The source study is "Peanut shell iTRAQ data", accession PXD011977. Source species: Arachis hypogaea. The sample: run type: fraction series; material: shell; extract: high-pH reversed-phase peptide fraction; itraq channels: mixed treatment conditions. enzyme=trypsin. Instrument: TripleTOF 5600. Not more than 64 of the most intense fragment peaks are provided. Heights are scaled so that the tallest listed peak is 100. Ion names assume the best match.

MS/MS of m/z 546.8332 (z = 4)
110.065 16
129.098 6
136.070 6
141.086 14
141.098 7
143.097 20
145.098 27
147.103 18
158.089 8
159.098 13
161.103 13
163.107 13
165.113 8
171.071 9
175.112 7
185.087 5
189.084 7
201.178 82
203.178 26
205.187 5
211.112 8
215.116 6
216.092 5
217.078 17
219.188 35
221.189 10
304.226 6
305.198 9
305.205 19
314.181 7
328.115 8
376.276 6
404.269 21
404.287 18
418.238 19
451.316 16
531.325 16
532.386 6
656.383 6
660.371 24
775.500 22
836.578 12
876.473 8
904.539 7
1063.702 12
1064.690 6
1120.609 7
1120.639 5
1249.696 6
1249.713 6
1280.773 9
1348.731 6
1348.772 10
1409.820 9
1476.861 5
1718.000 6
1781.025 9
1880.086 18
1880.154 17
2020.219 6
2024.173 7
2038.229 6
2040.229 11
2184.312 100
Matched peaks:
404.287: b1
451.316: y1
775.500: y4
836.578: b2
904.539: y5
1064.690: b4
1120.639: y7
1280.773: b6
1348.731: y9
1409.820: b7
1781.025: y10
2184.312: parent
Ranking:
  (itraq8)-VK(itraq8)VESEEARPK(itraq8) [highly likely]
PTMs: an iTRAQ 8-plex tag on the N-terminus, an iTRAQ 8-plex tag on K2 and an iTRAQ 8-plex tag on K11; Chemical formula: C75[13C]21H166N25[15N]3O28; Theoretical neutral mass: 2183.3042 Da; Mass error: -0.2 ppm; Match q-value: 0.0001; Neutral mass: 2183.304 Da